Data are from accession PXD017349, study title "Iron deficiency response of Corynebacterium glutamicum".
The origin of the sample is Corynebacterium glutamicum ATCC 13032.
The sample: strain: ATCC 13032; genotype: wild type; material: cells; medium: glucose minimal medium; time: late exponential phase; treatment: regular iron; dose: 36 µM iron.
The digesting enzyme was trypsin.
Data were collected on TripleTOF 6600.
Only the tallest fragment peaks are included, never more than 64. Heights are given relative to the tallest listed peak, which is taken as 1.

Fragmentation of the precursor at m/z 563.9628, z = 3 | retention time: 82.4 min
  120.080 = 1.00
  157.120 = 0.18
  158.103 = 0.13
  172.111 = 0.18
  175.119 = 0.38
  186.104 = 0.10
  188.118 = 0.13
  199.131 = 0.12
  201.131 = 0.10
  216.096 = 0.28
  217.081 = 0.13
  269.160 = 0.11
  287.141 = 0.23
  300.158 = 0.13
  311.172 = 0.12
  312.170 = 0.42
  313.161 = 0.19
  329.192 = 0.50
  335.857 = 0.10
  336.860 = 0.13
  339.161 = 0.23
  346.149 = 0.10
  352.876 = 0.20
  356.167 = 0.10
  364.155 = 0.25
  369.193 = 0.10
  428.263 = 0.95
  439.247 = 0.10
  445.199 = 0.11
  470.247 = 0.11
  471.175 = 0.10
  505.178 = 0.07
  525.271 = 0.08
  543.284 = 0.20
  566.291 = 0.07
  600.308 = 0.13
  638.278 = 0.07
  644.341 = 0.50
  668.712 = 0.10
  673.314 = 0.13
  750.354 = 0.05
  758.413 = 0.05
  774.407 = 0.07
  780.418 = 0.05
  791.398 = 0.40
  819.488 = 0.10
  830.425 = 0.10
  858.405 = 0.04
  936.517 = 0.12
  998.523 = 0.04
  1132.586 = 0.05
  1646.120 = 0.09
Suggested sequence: TNASLADLIFTDVPGR
Estimated probability: 0.99
Elemental formula: C74H120N20O25
Theoretical neutral mass: 1688.8733 Da
Precursor error: -4.0 ppm
Matched intensity: 55%
Backbone bonds with an ion: 10 of 15
Peak assignments: y1 at 175.119; y3 at 329.192; y4 at 428.263; y5 at 543.284; y6 at 644.341; y7 at 791.398; y10 at 1132.586; b2 at 216.096; b3 at 287.141; b7 at 673.314; y3-17 at 312.170; y5-18 at 525.271; int TD at 217.081; immonium F at 120.080